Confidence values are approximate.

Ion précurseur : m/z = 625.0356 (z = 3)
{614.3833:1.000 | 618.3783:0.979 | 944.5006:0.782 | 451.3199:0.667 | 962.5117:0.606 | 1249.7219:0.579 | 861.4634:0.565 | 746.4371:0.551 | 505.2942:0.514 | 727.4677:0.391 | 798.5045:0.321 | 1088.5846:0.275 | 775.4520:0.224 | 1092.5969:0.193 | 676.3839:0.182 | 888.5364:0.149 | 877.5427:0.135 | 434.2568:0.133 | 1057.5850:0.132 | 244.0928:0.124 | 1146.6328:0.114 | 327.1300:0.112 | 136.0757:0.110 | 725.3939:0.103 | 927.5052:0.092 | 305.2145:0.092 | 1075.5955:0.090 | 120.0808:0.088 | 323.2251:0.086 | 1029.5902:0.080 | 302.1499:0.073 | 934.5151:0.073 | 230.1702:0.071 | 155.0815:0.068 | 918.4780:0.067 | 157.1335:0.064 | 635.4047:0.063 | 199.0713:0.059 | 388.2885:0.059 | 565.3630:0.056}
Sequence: (tmtpro)-Q(deam)ALQDTLALYK(tmtpro), near certain
PTMs: a TMTpro tag on the N-terminus, deamidation on Q1 and a TMTpro tag on K11 | Molecular formula: C73[13C]14H143N15[15N]4O25 | Precursor mass error: -0.2 ppm | Explained intensity: 72% | Bonds covered: 10 of 10 | Observed mass: 1872.085 Da | Order not fixed by the main ion series: none
Ion assignments: 614.38 y2; 618.38 b3; 944.50 b6-H2O; 451.32 y1; 962.51 b6; 861.46 b5; 746.44 b4; 505.29 b2; 727.47 y3; 798.50 y4; 434.26 b1; 1057.59 b7-H2O; 244.09 internal QD; 1146.63 b8; 136.08 imm Y; 305.21 intact tag; 1075.60 b7; 934.52 a6

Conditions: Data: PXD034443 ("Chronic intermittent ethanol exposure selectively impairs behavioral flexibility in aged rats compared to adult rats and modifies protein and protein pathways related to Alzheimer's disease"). organism=Rattus norvegicus. Recorded for this sample: material: hippocampus; time: aged (70 weeks old at start); tmt mix: ethanol gavage and water gavage rats; fraction: 6. The peptides come from proteins digested with trypsin. The mass spectrometer was Q Exactive HF.